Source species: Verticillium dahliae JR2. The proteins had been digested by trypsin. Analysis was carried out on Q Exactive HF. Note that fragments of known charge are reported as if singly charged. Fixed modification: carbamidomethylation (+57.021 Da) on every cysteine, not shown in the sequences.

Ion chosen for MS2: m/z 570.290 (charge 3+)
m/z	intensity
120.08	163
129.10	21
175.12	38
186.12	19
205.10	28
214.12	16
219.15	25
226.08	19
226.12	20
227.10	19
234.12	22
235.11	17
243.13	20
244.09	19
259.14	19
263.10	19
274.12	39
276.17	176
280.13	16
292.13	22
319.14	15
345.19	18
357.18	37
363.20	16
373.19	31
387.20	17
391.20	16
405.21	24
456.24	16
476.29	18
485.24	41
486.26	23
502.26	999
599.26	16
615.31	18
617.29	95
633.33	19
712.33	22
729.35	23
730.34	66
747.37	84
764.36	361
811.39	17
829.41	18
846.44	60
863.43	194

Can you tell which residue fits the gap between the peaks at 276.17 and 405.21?
The match is glutamate (E): gap 129.04, residue mass 129.04.

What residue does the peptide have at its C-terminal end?
Arginine (R).

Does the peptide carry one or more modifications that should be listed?
None to report.

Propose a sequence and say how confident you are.
FGSVLENVVFDPETR
Assignment confidence: 0.99

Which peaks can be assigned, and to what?
y4: 502.26
y6: 764.36
y7: 863.43
y2: 276.17
immonium F: 120.08
y5: 617.29
b7: 747.37
b7-NH3: 730.34
b8: 846.44
y4-NH3: 485.24
b3-H2O: 274.12
y1: 175.12
internal-LEN: 357.18
b4-H2O: 373.19
b2: 205.10
y3: 405.21
b3: 292.13
internal-LE: 243.13
internal-EN-H2O: 226.08
b6: 633.33
internal-EN: 244.09
internal-FD: 263.10
y2-NH3: 259.14
internal-NV-CO: 186.12
internal-PE: 227.10
b6-H2O: 615.31
b8-NH3: 829.41
internal-FD-CO: 235.11
y3-H2O: 387.20
a4: 363.20
internal-NV: 214.12
b4: 391.20
internal-VLEN: 456.24

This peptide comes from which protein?
Phosphoenolpyruvate carboxykinase (ATP) (VDGE_07446, A0A444RQC2), residues 378 to 392; number of other genes with the same peptide: 1.